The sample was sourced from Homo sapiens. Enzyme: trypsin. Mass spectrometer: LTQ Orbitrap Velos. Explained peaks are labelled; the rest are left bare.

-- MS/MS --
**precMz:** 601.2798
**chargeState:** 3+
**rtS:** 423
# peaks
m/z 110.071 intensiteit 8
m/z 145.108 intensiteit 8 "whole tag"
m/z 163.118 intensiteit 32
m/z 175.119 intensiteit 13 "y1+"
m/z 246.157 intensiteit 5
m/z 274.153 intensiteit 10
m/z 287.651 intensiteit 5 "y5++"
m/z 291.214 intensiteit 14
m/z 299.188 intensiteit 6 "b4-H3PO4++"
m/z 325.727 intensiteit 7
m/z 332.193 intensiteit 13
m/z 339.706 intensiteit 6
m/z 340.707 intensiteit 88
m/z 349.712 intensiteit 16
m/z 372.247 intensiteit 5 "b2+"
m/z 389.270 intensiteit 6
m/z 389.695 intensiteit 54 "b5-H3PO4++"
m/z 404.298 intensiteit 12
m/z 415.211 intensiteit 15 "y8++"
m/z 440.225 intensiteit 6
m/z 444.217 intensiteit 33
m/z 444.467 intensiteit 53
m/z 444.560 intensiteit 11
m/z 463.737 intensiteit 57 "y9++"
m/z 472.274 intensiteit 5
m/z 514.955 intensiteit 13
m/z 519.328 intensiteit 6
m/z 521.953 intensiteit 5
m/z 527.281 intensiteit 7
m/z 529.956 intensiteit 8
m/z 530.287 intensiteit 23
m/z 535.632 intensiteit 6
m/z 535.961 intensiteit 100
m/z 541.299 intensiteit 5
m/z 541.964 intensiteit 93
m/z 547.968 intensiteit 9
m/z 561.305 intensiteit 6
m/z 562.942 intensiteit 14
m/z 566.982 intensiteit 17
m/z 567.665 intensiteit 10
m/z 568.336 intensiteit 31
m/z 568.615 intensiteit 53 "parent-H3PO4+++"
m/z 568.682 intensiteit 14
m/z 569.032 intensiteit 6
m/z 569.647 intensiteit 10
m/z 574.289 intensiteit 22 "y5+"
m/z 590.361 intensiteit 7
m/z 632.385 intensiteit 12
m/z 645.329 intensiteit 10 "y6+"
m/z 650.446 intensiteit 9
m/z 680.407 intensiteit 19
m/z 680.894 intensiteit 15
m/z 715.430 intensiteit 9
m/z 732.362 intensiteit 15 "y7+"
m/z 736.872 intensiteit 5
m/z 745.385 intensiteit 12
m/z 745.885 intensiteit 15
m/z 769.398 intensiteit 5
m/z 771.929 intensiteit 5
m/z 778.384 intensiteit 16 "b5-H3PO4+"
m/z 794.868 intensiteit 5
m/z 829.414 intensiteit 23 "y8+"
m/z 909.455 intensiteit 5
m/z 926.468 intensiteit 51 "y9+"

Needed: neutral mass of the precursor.
1800.818 Da = 3 × (m/z − 1.00728).

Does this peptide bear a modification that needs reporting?
Yes, it is modified: an iTRAQ 4-plex tag on the N-terminus, phosphorylation on S3 and phosphorylation on T5.

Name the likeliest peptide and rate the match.
[+144.1021]-ARS[+79.9663]RT[+79.9663]PPSAPSQSR (prob. 99%)